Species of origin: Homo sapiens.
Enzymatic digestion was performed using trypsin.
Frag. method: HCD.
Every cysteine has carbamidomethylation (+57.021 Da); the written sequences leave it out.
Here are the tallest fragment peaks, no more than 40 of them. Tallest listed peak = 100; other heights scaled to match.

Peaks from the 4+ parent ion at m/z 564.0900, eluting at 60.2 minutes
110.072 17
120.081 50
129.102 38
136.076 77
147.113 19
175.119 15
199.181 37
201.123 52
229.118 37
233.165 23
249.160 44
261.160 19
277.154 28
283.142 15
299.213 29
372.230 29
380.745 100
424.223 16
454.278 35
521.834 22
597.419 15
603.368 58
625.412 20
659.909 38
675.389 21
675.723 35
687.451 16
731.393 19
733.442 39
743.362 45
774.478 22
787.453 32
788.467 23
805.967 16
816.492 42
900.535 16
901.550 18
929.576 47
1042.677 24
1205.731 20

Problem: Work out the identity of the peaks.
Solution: y1 at 147.11, y6 at 687.45, y7 at 816.49, y8 at 929.58, y9^2+ at 521.83, y10 at 1205.73, y10^2+ at 603.37, y11^2+ at 659.91, y12^2+ at 733.44, b5 at 625.41, y1-18 at 129.10, y4-17^2+ at 201.12, y13-18^2+ at 805.97, a5 at 597.42, internal FL-28 at 233.17, internal LY-28 at 249.16, internal FL at 261.16, internal LY at 277.15, internal LYF at 424.22, F immonium at 120.08, Y immonium at 136.08

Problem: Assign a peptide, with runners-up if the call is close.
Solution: RLKNLYFLYLIELRALSK
Assignment confidence: probable, 90%
Other contenders: none in contention

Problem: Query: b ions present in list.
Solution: b5.